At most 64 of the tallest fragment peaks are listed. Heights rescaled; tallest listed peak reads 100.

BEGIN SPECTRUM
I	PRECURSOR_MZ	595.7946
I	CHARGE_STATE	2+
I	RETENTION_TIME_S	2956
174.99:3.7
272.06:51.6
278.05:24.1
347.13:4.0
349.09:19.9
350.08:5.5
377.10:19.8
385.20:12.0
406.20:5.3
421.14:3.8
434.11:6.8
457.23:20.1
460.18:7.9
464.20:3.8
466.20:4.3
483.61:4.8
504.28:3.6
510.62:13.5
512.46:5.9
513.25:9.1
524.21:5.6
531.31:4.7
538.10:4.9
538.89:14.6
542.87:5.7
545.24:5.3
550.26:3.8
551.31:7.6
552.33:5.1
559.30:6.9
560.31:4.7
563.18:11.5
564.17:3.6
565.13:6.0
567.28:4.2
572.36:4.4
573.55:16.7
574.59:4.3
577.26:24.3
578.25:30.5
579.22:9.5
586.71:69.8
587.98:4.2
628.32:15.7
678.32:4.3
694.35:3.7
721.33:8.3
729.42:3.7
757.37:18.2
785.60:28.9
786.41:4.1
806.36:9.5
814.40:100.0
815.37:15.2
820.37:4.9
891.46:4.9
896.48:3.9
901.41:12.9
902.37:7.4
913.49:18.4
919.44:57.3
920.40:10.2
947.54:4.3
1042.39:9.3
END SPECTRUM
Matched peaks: 174.99 (y1); 272.06 (y2); 278.05 (b3); 349.09 (a4); 377.10 (b4); 385.20 (y3); 406.20 (a5); 434.11 (b5); 457.23 (y8(2+)); 513.25 (y4); 538.89 (y9(2+)); 545.24 (b6-18); 563.18 (b6); 564.17 (b6+i); 567.28 (y10(2+)); 586.71 (p-18(2+)); 628.32 (y5); 678.32 (b7); 757.37 (y6); 806.36 (b8); 814.40 (y7); 815.37 (y7+i); 896.48 (y8-17); 901.41 (b9-18); 913.49 (y8); 919.44 (b9); 920.40 (b9+i)
Best hit: GGYVGEDQIPR (99%)
Elemental formula: C51H79N15O18
Calculated mass: 1189.5728 Da
Matched intensity: 66%
Source protein: 1,4-dihydroxy-2-naphthoyl-CoA synthase (menB, A0A7V9Z4J4)
Position in protein: 82-92
Species: Thermaerobacillus caldiproteolyticus
Neutral mass: 1189.575 Da
Specificity: one end was not made by the enzyme
Residues whose order the peaks leave open: none

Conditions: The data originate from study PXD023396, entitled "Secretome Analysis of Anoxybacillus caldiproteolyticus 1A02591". Taxonomy: Thermaerobacillus caldiproteolyticus. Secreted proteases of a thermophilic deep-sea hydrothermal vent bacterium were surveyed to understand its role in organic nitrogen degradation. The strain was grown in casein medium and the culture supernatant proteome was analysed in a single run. Sample details: strain: 1A02591; material: culture supernatant (secretome); medium: casein medium (0.3% casein, 0.2% yeast extract, artificial seawater, pH 7.5); time: 12 h growth at 55°C; extract: TCA/acetone precipitated proteins, trypsin digest; genome: JAEILW000000000. The enzyme used for digestion was trypsin. Mass spectrometer LTQ Orbitrap Elite, fragmentation CID. Fragment tolerance: 0.5 m/z.